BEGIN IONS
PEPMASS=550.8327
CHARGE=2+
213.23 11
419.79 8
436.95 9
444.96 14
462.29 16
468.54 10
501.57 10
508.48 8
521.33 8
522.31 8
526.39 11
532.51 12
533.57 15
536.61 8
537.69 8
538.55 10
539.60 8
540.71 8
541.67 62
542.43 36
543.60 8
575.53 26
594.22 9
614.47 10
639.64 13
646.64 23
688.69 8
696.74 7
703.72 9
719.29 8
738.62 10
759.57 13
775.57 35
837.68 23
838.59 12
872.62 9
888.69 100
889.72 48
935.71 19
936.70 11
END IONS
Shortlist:
- LVLSLLEDAK - 0.99
Modified residues: none
Formula: C50H89N11O16
Precursor mass error: +1.8 ppm
Bond coverage: 5 of 9
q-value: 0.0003
Neutral mass: 1099.651 Da
Identified fragments: y8 (888.69); parent-H2O^2 (541.67); y8 isotope (889.72); y7 (775.57); y5 (575.53); y4 (462.29); y8^2 (444.96); b6 (639.64); b2 (213.23); b5 (526.39); b5-H2O (508.48); y6 (688.69)

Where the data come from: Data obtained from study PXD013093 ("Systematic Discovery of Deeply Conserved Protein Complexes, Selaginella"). The specimen is from Selaginella moellendorffii. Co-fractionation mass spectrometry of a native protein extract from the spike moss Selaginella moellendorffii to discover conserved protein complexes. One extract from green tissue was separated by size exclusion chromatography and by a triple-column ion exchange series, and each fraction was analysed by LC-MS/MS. Sample conditions: run type: fraction series; material: green tissue; extract: native protein extract, size exclusion chromatography; fraction: SEC fraction 20. Enzyme used for proteolysis: trypsin. What were the spectra measured on? Orbitrap Fusion Lumos. Low-resolution MS/MS; allow 0.5 m/z on fragment masses.